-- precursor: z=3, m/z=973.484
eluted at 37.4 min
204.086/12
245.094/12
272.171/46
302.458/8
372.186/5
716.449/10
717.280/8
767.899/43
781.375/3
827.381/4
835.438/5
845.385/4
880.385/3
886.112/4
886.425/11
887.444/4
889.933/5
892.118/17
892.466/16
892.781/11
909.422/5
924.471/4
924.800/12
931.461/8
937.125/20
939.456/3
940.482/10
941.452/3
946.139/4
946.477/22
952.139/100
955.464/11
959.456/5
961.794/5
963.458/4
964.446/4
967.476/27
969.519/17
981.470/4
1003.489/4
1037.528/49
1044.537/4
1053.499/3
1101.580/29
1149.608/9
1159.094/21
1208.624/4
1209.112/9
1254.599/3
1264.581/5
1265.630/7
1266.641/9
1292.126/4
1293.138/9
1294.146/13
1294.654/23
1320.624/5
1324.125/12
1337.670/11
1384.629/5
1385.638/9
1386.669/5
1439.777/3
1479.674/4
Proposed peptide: M[+15.9949]PSGNVDKPVVEDNRDGTVSIKYEPR - 0.99
Mods: oxidation on M1 | Elemental formula: C123H200N36O44S | Theoretical neutral mass: 2917.4240 Da | Cleavages seen: 14 of 25 | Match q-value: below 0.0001 | Measured neutral mass: 2917.430 Da | Order not shown by the fragments: P9-V10, E12-D13, N14-D16, G17-T18, V19-E24, P25-R26
Assignments:
245.09: b2
272.17: y2
717.28: b7
767.90: y13++
781.38: b8-CH4SO
827.38: b8-H2O
845.39: b8
889.93: y15++
892.12: y24+++
924.47: y25+++
924.80: y25+++ isotope
939.46: y16++
952.14: parent-CH4SO+++
964.45: b18++
967.48: parent-H2O+++
1037.53: y18++
1101.58: y19++
1149.61: y10
1159.09: y20++
1208.62: y21++
1265.63: y22++
1294.15: y23++
1294.65: y23++ isotope
1324.13: b24++
1337.67: y24++
1384.63: b13

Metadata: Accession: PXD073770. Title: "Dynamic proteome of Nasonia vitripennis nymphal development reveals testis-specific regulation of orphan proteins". This sample is of Nasonia vitripennis origin. The proteins had been digested by trypsin. Instrument | Q Exactive HF.